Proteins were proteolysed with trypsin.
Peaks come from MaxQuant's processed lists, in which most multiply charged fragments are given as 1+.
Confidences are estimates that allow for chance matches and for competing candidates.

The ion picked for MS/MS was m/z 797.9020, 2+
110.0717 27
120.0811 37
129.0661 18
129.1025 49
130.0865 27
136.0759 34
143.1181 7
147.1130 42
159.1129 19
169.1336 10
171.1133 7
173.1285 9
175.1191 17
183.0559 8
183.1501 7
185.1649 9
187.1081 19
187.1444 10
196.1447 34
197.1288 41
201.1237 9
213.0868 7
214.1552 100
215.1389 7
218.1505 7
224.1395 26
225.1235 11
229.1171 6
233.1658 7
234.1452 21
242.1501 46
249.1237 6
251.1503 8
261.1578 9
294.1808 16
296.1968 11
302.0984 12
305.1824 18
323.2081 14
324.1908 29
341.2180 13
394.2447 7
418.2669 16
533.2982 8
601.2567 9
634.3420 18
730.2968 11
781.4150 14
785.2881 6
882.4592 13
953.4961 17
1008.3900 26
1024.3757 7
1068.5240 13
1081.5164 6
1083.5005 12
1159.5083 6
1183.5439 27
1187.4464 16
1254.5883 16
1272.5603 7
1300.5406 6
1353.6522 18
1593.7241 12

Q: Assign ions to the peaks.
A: 147.1130 y1 +K, 234.1452 y2 +S, 305.1824 y3 +A, 418.2669 y4 +L, 533.2982 y5 +D, 634.3420 y6 +T, 781.4150 y7 +F, 882.4592 y8 +T, 953.4961 y9 +A, 1068.5240 y10 +D, 1183.5439 y11 +N[Deamidated], 1254.5883 y12 +A, 1353.6522 y13 +V, 242.1501 b2 +QI, 341.2180 b3 +V, 129.1025 y1-H2O, 130.0865 y1-NH3, 224.1395 b2-H2O, 225.1235 b2-NH3, 323.2081 b3-H2O, 324.1908 b3-NH3, 394.2447 b4-H2O, 214.1552 a2, 143.1181 int VA-CO, 171.1133 int VA, 201.1237 int DL-CO, 229.1171 int DL, 249.1237 int TF, 302.0984 int AN[Deamidated]D, 120.0811 Imm-F

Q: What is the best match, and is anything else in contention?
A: QIVAN[Deamidated]DATFTDLASK (confidence 0.99)

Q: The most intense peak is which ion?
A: The m/z 214.1552 peak is a2, meaning the first 2 residues (QI), charge 1+, minus CO.